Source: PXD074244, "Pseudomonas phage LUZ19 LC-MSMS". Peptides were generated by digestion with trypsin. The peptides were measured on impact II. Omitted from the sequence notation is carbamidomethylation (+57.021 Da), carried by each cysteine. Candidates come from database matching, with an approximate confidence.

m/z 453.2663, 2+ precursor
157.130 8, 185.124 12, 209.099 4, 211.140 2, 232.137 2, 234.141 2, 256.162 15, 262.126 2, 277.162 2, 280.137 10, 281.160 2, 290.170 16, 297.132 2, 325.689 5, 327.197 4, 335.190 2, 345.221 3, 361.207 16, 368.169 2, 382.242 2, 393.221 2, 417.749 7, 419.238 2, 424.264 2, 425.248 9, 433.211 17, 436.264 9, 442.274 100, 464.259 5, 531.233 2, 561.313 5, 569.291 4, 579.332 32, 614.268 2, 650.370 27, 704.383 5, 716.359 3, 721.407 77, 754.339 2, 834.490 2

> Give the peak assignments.
232.137 y2
345.221 y3
442.274 y4
579.332 y5
290.170 y5^2+
650.370 y6
325.689 y6^2+
721.407 y7
361.207 y7^2+
834.490 y8
417.749 y8^2+
185.124 b2
256.162 b3
327.197 b4
464.259 b5
561.313 b6
281.160 b6^2+
424.264 y4-18
425.248 y4-17
704.383 y7-17
157.130 a2
436.264 a5
280.137 int AAH
393.221 int IAAH
419.238 int AHPL

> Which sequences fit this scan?
AIAAHPLGR (0.99)

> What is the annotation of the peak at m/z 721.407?
What appears at m/z 721.407 is y7, namely the last 7 residues (AAHPLGR), charge 1+.

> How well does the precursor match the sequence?
The mass error is -6.9 ppm, as the calculated m/z is 453.2694.